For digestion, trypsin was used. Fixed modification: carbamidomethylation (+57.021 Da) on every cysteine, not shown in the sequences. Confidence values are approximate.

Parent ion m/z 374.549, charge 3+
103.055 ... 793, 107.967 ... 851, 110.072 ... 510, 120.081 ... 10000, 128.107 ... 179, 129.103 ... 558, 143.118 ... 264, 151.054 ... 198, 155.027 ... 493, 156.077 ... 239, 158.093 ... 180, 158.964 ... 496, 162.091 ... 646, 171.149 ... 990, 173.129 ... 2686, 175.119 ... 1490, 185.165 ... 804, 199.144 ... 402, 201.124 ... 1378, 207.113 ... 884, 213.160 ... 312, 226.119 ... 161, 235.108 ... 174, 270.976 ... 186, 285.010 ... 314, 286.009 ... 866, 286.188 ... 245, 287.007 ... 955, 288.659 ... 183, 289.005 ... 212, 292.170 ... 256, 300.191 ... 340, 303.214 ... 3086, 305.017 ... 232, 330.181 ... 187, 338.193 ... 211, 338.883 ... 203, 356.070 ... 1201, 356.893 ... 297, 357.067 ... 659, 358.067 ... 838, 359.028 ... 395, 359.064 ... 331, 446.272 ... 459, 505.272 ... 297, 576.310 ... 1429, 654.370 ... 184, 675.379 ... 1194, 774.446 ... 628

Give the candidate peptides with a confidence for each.
FSIVVASDKR
Certainty: firm
Competing matches: n/a

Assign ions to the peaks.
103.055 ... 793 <none>, 107.967 ... 851 <none>, 110.072 ... 510 <none>, 120.081 ... 10000 <immonium F>, 128.107 ... 179 <none>, 129.103 ... 558 <none>, 143.118 ... 264 <none>, 151.054 ... 198 <none>, 155.027 ... 493 <none>, 156.077 ... 239 <none>, 158.093 ... 180 <y1-NH3>, 158.964 ... 496 <none>, 162.091 ... 646 <none>, 171.149 ... 990 <internal-VV-CO>, 173.129 ... 2686 <internal-SI-CO>, 175.119 ... 1490 <y1>, 185.165 ... 804 <internal-IV-CO>, 199.144 ... 402 <internal-VV>, 201.124 ... 1378 <internal-SI>, 207.113 ... 884 <a2>, 213.160 ... 312 <internal-IV>, 226.119 ... 161 <none>, 235.108 ... 174 <b2>, 270.976 ... 186 <none>, 285.010 ... 314 <none>, 286.009 ... 866 <none>, 286.188 ... 245 <y2-NH3>, 287.007 ... 955 <none>, 288.659 ... 183 <y5²⁺>, 289.005 ... 212 <none>, 292.170 ... 256 <none>, 300.191 ... 340 <internal-SIV>, 303.214 ... 3086 <y2>, 305.017 ... 232 <none>, 330.181 ... 187 <b3-H2O>, 338.193 ... 211 <y6²⁺>, 338.883 ... 203 <none>, 356.070 ... 1201 <none>, 356.893 ... 297 <none>, 357.067 ... 659 <none>, 358.067 ... 838 <none>, 359.028 ... 395 <none>, 359.064 ... 331 <none>, 446.272 ... 459 <none>, 505.272 ... 297 <y4>, 576.310 ... 1429 <y5>, 654.370 ... 184 <none>, 675.379 ... 1194 <y6>, 774.446 ... 628 <y7>